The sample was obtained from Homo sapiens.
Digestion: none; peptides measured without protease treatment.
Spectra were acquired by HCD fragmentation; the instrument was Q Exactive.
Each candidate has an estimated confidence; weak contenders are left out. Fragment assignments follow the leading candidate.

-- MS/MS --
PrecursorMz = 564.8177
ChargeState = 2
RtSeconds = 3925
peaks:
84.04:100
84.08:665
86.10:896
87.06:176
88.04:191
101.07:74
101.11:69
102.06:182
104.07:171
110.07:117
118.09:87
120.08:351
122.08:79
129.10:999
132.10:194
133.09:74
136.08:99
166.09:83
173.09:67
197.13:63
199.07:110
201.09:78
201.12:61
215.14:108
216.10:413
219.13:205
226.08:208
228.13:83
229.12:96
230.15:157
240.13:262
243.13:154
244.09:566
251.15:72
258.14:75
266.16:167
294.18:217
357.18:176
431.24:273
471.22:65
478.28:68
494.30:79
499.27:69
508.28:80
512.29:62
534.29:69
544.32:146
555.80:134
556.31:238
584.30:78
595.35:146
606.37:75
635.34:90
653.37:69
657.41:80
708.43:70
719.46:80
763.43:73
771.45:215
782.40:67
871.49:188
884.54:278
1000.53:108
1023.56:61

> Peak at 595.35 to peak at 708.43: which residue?
The distance between the peaks is 113.08, which fits the residue mass of leucine or isoleucine (L/I), 113.08.

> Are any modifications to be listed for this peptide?
No modifications to list.

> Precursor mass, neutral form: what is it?
With 1.00728 as the proton mass, (m/z − 1.00728) × 2 = 1127.621 Da.

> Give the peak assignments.
immonium E-H2O 84.04
immonium K-NH3 84.08
immonium L/I 86.10
a1 101.11
immonium E 102.06
immonium F 120.08
y1 132.10
immonium Y 136.08
y2-H2O 201.12
y2 219.13
a2 230.15
b2-H2O 240.13
b2 258.14
y4 494.30
b8²⁺ 499.27
b4 534.29
parent-NH3²⁺ 556.31
y5 595.35
b5 635.34
y6 708.43
b6 763.43
y7 871.49
y8 1000.53

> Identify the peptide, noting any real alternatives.
KEYITKFSL, probability 99%

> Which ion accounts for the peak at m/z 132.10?
The signal at m/z 132.10 corresponds to y1, namely the last residue (L), charge 1+.

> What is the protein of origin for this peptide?
Kinetochore-associated protein DSN1 homolog (DSN1, Q9H410), residues 212 to 220.

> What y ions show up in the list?
y1, y2, y4, y5, y6, y7 and y8.